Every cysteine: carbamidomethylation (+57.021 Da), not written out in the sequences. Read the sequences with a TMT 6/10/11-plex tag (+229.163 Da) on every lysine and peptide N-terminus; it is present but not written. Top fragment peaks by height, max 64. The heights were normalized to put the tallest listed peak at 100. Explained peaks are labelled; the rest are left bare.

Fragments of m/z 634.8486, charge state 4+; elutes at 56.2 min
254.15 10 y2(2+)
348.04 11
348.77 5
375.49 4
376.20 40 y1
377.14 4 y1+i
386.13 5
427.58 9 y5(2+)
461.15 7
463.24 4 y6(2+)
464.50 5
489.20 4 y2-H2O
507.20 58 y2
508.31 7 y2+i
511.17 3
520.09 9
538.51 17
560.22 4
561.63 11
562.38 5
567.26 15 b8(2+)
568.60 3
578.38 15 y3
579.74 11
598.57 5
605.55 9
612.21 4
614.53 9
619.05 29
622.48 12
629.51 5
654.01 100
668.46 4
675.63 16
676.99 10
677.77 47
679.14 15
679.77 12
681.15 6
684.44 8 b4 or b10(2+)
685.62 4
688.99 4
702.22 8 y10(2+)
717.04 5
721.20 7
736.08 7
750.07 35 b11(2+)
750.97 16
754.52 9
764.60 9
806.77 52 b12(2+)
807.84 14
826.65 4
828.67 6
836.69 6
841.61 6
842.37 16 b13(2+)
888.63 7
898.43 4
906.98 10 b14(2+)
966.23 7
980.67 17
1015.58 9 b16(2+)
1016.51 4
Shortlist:
* LLVEHQAISFMLAEM(ox)AMK [confident]
Chemical formula: C108[13C]8H192N24[15N]2O30S3; Mass error: -0.6 ppm; Share of listed intensity explained: 37%; Bonds covered: 8 of 17; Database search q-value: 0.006; Neutral mass: 2535.365 Da; Stretches of unproven order: L1-I8, S9-M11

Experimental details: Taxon: Homo sapiens. Experimental condition: material: cell line lysate. Cleaved with trypsin. The instrument in this experiment was Orbitrap Fusion; ions were fragmented by CID. MS2 resolution: low (0.5 m/z tolerance).